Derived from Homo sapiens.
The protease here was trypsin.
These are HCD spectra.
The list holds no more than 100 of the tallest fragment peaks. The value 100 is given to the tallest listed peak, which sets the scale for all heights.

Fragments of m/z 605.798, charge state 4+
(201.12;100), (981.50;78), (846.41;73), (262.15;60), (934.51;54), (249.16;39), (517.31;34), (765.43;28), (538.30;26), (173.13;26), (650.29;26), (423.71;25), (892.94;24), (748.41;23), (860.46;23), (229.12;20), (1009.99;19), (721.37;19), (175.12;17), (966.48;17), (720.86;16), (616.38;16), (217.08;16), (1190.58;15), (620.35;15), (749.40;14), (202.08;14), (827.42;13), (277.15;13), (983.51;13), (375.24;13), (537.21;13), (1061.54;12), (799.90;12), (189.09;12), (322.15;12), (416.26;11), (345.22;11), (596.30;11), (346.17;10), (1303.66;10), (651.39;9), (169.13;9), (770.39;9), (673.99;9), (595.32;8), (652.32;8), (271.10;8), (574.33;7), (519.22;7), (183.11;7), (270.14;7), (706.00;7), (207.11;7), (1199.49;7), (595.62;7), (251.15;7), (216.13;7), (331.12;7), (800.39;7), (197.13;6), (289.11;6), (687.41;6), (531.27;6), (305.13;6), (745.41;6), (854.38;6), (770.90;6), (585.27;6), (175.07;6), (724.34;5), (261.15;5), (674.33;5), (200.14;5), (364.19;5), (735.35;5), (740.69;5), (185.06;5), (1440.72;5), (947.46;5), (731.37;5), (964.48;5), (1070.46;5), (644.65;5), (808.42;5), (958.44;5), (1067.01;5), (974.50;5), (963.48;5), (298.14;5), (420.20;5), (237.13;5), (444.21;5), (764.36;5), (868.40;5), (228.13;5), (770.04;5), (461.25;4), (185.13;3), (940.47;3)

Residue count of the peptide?
Residues: 21.

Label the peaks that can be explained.
175.12 is y1 +R | 262.15 is y2 +S | 537.21 is y4 +C[+57.0215]D | 650.29 is y5 +I | 846.41 is y7 +PV | 423.71 is y7++ | 974.50 is y8 +K | 1061.54 is y9 +S | 531.27 is y9++ | 1190.58 is y10 +E | 1303.66 is y11 +L | 1440.72 is y12 +H | 720.86 is y12++ | 827.42 is y14++ +NV | 892.94 is y15++ +M | 595.62 is y15+++ | 966.48 is y16++ +F | 644.65 is y16+++ | 1009.99 is y17++ +S | 1067.01 is y18++ +N | 740.69 is y19+++ +S | 201.12 is b2 +IS | 183.11 is b2-H2O | 270.14 is b3-H2O | 173.13 is a2 | 271.10 is internal SSN-H2O | 289.11 is internal SSN | 585.27 is internal PVIC[+57.0215]D | 721.37 is y12++ 13C

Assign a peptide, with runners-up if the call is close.
ISSNSFMNVHLESKPVIC[+57.0215]DSR
Assignment confidence: confident
Apparently also in the isolation window: DTPGHVNFSDEVTAGLR (3+, m/z 605.63): 217.08 is b2 | 345.22 is y3 | 416.26 is y4 | 517.31 is y5 | 616.38 is y6 | 868.40 is b8 | 1199.49 is b11